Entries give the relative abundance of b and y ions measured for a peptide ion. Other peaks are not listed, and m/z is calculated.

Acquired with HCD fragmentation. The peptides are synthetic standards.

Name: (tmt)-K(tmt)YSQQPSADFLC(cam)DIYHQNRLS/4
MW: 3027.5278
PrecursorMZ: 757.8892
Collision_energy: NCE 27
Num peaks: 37
110.071 70 imm H
294.218 30 b1 2+
375.235 40 y3
375.749 30 b2 2+
377.701 360 y6 2+
419.265 70 b3 2+
459.233 220 y7 2+
483.295 110 b4 2+
489.278 220 y4
515.775 280 y8 2+
547.324 629 b5 2+
573.289 70 y9 2+
587.428 20 b1
617.337 300 y5
639.366 50 b7 2+
645.972 50 y16 3+
653.304 110 y10 2+
674.885 100 b8 2+
709.846 30 y11 2+
732.398 999 b9 2+
754.395 759 y6
783.380 170 y12 2+
804.740 200 b16 3+
805.933 579 b10 2+
847.426 120 b17 3+
862.475 330 b11 2+
885.441 50 b18 3+
917.459 280 y7
942.490 50 b12 2+
968.455 200 y16 2+
1000.003 450 b13 2+
1030.543 40 y8
1056.545 150 b14 2+
1093.641 20 b5
1138.077 110 b15 2+
1145.570 50 y9
1305.600 50 y10

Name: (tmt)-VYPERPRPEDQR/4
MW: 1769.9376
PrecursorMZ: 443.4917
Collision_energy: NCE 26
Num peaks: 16
175.119 20 y1
303.178 420 y2
322.654 20 y5 2+
329.239 60 b1
351.856 50 y8 3+
376.556 40 b7 3+
418.204 20 y3
437.753 30 b5 2+
449.230 60 y7 2+
451.921 20 b9 3+
490.263 999 b10 3+
492.302 100 b2
527.281 10 y8 2+
532.949 40 b11 3+
644.300 20 y5
718.397 20 b4

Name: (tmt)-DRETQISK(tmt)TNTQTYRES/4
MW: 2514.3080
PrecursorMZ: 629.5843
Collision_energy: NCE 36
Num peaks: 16
251.153 10 b2 2+
315.674 10 b3 2+
345.197 10 b1
430.227 10 b5 2+
544.642 20 b10 3+
578.325 20 b11 3+
621.011 30 b12 3+
629.332 210 y14 3+
630.341 999 b3
654.693 40 b13 3+
655.305 20 y5
709.048 10 b14 3+
772.399 30 y11 2+
783.363 10 y6
828.941 20 y12 2+
884.411 10 y7

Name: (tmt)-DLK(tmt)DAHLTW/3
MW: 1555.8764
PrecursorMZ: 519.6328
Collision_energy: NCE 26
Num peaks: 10
205.097 110 y1
306.145 300 y2
345.197 20 b1
419.229 20 y3
458.281 10 b2
465.787 330 b4 2+
501.305 400 b5 2+
569.835 999 b6 2+
626.377 470 b7 2+
676.901 70 b8 2+